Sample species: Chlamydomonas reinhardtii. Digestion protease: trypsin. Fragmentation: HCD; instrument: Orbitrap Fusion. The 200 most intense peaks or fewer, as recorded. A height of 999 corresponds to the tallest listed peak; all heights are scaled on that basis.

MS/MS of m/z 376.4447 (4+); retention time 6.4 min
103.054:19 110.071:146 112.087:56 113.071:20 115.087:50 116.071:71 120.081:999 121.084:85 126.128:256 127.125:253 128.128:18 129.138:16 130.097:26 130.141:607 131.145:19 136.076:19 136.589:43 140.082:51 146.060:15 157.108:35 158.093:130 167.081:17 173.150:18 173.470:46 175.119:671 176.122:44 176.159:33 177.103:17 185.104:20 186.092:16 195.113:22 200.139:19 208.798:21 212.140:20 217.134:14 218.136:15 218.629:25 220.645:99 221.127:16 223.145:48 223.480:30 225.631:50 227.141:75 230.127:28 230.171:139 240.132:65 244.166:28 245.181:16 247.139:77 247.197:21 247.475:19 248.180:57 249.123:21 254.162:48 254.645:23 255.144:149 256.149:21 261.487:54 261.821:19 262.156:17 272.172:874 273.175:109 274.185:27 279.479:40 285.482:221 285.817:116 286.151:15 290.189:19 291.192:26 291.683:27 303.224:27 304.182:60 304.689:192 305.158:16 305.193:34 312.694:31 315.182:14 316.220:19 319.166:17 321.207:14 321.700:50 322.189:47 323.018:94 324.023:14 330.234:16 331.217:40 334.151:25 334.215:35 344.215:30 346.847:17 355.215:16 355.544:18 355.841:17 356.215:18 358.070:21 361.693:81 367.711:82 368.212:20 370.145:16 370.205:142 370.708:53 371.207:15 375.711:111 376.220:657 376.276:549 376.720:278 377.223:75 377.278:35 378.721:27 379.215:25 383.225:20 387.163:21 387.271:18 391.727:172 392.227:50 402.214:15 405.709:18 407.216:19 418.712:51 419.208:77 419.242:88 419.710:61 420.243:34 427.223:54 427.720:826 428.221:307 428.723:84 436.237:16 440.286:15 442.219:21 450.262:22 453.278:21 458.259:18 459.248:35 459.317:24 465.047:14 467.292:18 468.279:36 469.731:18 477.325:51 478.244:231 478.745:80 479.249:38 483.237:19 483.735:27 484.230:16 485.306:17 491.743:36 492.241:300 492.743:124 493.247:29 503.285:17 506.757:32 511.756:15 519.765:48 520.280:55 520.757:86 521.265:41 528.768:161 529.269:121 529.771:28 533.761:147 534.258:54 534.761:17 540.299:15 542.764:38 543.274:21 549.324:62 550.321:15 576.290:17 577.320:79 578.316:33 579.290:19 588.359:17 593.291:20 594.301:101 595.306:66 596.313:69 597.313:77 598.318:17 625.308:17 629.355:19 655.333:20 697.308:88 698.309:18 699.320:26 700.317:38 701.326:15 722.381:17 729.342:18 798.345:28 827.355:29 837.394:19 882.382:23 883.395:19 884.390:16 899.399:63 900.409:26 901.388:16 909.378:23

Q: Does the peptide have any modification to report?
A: Yes; a TMT 6/10/11-plex tag on the N-terminus.

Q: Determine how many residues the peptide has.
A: It contains 10 residues.

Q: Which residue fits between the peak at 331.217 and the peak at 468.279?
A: The difference is 137.062, which corresponds to histidine (H), residue mass 137.059.

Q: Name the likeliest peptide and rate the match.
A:
1. [+229.1629]-THRDDETFPR	very high

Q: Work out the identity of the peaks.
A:
110.071	imm(H)
112.087	imm(R-NH3)
120.081	imm(F)
121.084	imm(F) M+1
126.128	reporter
127.125	reporter
128.128	reporter
129.138	reporter
130.141	reporter
131.145	reporter
136.589	y2²⁺
157.108	y1-H2O
158.093	y1-NH3
175.119	y1
176.122	y1 M+1
208.798	b3³⁺
221.127	internal-TF-CO
230.171	tag ion
247.139	b4³⁺
247.475	b4³⁺ M+1
249.123	internal-TF
254.162	y2-H2O
255.144	y2-NH3
256.149	y2-NH3 M+1
272.172	y2
273.175	y2 M+1
285.482	b5³⁺
285.817	b5³⁺ M+1
286.151	b5³⁺ M+2
303.224	a1
304.182	b3-NH3²⁺
312.694	b3²⁺
331.217	b1
361.693	b4-NH3²⁺
370.205	b4²⁺
370.708	b4²⁺ M+1
371.207	b4²⁺ M+2
387.163	internal-RDD
402.214	y3-NH3
418.712	b5-H2O²⁺
419.208	b5-NH3²⁺
419.242	y3
419.710	b5-NH3²⁺ M+1
420.243	y3 M+1
427.720	b5²⁺
428.221	b5²⁺ M+1
428.723	b5²⁺ M+2
440.286	a2
450.262	b2-H2O
468.279	b2
483.237	b6-H2O²⁺
492.241	b6²⁺
492.743	b6²⁺ M+1
493.247	b6²⁺ M+2
533.761	b7-H2O²⁺
534.258	b7-H2O²⁺ M+1
534.761	b7-H2O²⁺ M+2
542.764	b7²⁺
722.381	b4-NH3